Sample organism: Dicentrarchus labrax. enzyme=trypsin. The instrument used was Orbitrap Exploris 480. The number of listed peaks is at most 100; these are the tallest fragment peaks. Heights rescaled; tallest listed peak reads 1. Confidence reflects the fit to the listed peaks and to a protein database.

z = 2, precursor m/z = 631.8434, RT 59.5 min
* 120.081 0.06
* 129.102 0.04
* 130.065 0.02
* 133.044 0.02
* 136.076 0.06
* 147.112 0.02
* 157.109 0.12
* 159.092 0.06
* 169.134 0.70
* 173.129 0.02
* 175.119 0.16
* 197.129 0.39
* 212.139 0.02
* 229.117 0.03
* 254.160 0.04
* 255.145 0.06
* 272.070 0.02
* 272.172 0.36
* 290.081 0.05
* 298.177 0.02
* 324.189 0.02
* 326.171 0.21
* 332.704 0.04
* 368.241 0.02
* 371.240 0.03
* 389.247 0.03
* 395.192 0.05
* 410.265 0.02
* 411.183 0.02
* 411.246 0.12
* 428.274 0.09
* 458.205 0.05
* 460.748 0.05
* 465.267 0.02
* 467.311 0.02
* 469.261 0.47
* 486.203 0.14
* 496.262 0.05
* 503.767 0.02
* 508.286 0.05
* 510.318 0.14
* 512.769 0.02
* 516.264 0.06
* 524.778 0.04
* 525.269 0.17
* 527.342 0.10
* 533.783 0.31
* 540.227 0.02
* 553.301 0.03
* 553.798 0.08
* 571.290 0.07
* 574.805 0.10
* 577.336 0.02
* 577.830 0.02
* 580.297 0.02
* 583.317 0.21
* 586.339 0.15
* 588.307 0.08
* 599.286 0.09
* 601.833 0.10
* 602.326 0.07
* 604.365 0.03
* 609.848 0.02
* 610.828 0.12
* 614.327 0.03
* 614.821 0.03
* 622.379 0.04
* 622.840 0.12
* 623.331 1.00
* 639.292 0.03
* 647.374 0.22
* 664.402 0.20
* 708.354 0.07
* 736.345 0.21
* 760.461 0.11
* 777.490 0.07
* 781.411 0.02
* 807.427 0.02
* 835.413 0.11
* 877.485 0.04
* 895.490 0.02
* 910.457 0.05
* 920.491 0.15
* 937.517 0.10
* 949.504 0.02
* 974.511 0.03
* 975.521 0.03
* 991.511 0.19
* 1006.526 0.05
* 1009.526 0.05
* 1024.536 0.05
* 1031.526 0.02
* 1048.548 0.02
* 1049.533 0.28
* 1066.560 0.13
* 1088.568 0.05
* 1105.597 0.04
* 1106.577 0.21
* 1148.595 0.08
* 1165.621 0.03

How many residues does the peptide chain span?
It contains 10 residues.

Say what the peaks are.
175.119  y1 +R
272.172  y2 +P
428.274  y3 +R
527.342  y4 +V
664.402  y5 +H
332.704  y5++
777.490  y6 +L
389.247  y6++
937.517  y7 +C[+57.0215]
469.261  y7++
1066.560  y8 +E
533.783  y8++
1165.621  y9 +V
583.317  y9++
197.129  b2 +PV
326.171  b3 +E
486.203  b4 +C[+57.0215]
599.286  b5 +L
736.345  b6 +H
835.413  b7 +V
991.511  b8 +R
496.262  b8++
1088.568  b9 +P
157.109  y1-H2O
254.160  y2-H2O
255.145  y2-NH3
410.265  y3-H2O
411.246  y3-NH3
510.318  y4-NH3
647.374  y5-NH3
324.189  y5-NH3++
760.461  y6-NH3
920.491  y7-NH3
460.748  y7-NH3++
1048.548  y8-H2O
1049.533  y8-NH3
524.778  y8-H2O++
525.269  y8-NH3++
1148.595  y9-NH3
574.805  y9-NH3++
169.134  a2
298.177  a3
458.205  a4
571.290  a5
708.354  a6
622.840  precursor-H2O++
623.331  precursor-NH3++
229.117  int. VE
272.070  int. EC[+57.0215]-H2O
290.081  int. EC[+57.0215]
411.183  int. C[+57.0215]LH
540.227  int. EC[+57.0215]LH
133.044  imm. C(cam)

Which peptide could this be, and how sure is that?
PVEC[+57.0215]LHVRPR - 99%

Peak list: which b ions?
b2, b3, b4, b5, b6, b7, b8 and b9.

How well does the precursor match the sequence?
The computed m/z is 631.8430; the error is therefore +0.7 ppm.

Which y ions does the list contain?
y1, y2, y3, y4, y5, y6, y7, y8 and y9.

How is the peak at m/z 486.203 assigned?
What appears at m/z 486.203 is b4, namely the first 4 residues (PVEC), charge 1+.